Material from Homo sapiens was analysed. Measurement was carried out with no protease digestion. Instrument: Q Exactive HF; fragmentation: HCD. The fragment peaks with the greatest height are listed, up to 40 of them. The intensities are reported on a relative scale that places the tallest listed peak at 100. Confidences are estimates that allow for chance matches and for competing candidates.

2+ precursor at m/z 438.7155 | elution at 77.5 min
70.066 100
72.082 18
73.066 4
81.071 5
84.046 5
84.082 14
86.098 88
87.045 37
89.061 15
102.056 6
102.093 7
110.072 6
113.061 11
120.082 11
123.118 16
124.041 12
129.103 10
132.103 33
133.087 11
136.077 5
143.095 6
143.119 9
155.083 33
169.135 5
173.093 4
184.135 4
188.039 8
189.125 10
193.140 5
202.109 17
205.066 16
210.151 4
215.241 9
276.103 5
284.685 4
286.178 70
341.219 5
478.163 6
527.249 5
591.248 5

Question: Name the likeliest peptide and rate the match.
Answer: GM[+15.9949]ASDIPGL
Assignment confidence: confident
Alternatives: none

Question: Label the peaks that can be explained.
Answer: {"70.066": "imm P", "86.098": "imm L/I", "132.103": "y1", "155.083": "int(PG)", "189.125": "y2", "205.066": "b2", "276.103": "b3", "286.178": "y3", "478.163": "b5", "527.249": "b6-64", "591.248": "b6"}

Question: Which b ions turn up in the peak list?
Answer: b2, b3, b5 and b6.

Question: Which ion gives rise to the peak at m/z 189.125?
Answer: Ion: y2. m/z: 189.125. Corresponds to the last 2 residues (GL), charge 1+.

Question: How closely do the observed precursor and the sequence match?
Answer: The m/z should be 438.7102 in theory, so the error is +12.1 ppm.